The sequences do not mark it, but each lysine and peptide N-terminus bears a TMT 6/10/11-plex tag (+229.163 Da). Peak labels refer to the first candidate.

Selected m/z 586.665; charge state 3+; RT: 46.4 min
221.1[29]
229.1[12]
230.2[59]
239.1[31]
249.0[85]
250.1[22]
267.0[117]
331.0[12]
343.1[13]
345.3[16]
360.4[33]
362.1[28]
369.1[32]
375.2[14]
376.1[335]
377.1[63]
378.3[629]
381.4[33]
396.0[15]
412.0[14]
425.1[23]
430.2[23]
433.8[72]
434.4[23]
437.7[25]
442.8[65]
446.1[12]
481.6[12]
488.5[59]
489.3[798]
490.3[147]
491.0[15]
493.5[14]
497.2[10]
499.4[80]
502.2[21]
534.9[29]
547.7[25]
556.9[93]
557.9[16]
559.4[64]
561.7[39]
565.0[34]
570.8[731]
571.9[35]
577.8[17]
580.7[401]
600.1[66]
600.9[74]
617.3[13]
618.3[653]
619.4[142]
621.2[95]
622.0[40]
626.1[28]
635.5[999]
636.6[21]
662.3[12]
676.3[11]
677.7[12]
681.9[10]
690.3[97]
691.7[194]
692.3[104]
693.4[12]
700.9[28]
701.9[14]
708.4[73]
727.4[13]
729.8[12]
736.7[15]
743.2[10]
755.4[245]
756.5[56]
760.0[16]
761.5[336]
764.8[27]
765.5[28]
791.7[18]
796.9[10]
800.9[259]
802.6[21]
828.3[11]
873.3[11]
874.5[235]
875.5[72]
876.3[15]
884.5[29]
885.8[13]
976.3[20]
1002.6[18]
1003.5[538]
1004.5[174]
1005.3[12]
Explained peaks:
ion	m/z
y1 +K	376.1
y2 +L	489.3
y3 +E	618.3
y4 +H	755.4
y4++	378.3
y5 +E	884.5
y5++	442.8
y6++ +L	499.4
y7++ +A	534.9
y10++ +SEM	708.4
b2 +IS	430.2
b3 +E	559.4
b4 +M	690.3
b6 +AL	874.5
b7 +E	1003.5
b7++	502.2
b8++ +H	570.8
b9++ +E	635.5
b10++ +L	691.7
precursor-H2O+++	580.7
y1 isotope	377.1
y2 isotope	490.3
y3 isotope	619.4
y4 isotope	756.5
b6 isotope	875.5
b7 isotope	1004.5
Putative peptide: ISEMALEHELK
Assignment confidence: almost certain
Modifications: only the fixed ones
Backbone bonds with an ion: 10 of 10
Species: Homo sapiens
Residues the ladder does not order: none

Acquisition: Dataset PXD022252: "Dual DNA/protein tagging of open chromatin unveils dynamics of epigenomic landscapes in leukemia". The origin of the sample is Homo sapiens. Conditions of this sample: material: nuclear lysate; extract: streptavidin enrichment of biotin-tagged chromatin proteins. The proteins had been digested by trypsin. Instrument: LTQ Orbitrap, CID. MS2 resolution: low (0.5 m/z tolerance).